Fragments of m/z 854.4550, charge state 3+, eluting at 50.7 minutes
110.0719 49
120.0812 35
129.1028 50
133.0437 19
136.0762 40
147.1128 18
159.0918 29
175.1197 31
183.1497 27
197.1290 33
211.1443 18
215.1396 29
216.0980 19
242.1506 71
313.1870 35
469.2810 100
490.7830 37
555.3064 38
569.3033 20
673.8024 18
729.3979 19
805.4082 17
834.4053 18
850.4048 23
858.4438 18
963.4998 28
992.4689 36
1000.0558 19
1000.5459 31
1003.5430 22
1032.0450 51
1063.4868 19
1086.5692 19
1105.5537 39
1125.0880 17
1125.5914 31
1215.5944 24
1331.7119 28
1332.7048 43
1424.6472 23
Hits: unknown
Observed mass: 2560.343 Da

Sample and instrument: The peptides result from digestion with trypsin. Spectra were recorded on Orbitrap Fusion Lumos using HCD fragmentation.